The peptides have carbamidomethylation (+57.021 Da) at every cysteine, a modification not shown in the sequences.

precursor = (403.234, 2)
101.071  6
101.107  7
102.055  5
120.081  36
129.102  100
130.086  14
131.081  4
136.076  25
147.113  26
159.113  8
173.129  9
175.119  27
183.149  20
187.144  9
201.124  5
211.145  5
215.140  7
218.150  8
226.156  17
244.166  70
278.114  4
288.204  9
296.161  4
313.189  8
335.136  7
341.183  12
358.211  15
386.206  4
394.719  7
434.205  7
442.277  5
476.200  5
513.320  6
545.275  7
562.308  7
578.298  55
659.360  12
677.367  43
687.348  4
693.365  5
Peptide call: KVGYNPK [confident]
Modifications: none; Intensity explained: 69%; Bond coverage: 5 of 6; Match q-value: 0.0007
Fragment assignments: a(1) (101.107), y(1)-H2O (129.102), y(1)-NH3 (130.086), immonium Y (136.076), y(1) (147.113), b(2)-NH3 (211.145), y(2)-H2O (226.156), y(2) (244.166), internal YN (278.114), internal GYN (335.136), y(3)-NH3 (341.183), y(3) (358.211), prec-NH3++ (394.719), internal VGYN (434.205), b(5)-NH3 (545.275), b(5) (562.308), y(5) (578.298), b(6) (659.360), y(6) (677.367)

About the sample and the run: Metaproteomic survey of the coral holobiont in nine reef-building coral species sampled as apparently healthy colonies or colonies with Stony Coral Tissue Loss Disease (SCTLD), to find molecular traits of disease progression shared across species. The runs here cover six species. Experimental condition: organism: Colpophyllia natans; material: coral nubbin (tissue with skeleton). Enzymatic digestion was performed using trypsin. Instrument used: Orbitrap Fusion Lumos.